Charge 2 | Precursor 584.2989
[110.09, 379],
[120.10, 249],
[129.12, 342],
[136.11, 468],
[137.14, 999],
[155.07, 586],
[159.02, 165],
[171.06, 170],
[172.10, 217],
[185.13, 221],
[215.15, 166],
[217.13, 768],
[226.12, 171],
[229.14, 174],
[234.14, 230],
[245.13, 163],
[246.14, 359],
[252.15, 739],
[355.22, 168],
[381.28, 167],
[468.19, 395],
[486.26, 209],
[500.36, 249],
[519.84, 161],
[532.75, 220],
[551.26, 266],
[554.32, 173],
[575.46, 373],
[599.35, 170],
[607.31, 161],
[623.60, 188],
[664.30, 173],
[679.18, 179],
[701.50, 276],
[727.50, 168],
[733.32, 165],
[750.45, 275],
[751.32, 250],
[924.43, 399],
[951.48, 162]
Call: ESGASHLSFPK(+8.01)
Assignment confidence: 0.98
Lower-ranked matches: n/a
Mods: a heavy SILAC label on K11
Chemical formula: C45[13C]6H78N12[15N]2O17
Theoretical neutral mass: 1166.5811 Da
Protein's organism: Homo sapiens
Precursor neutral mass: 1166.583 Da
Fragment matches: y1-H2O (137.14) | b2 (217.13) | y2 (252.15) | y1 (155.07) | H immonium (110.09) | precursor-H2O^2 (575.46) | a3 (246.14) | b6-H2O (551.26) | F immonium (120.10) | y2-H2O (234.14) | y4 (486.26) | b7-H2O (664.30) | y5 (599.35) | y3-H2O (381.28) | y9 (951.48) | y10^2 (519.84)

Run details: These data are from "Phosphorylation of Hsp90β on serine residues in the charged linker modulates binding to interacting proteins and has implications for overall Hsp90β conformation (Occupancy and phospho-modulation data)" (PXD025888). Material from Homo sapiens was analysed. Human Hsp90β phosphorylation at two linker serines was measured in cultured cell lines by targeted mass spectrometry, and compared across stresses, drugs and cellular compartments. Wild type and a non-phosphorylatable double alanine mutant were also compared for interacting proteins. The instrument was Orbitrap Fusion. Expect fragment mass errors of up to 0.5 m/z.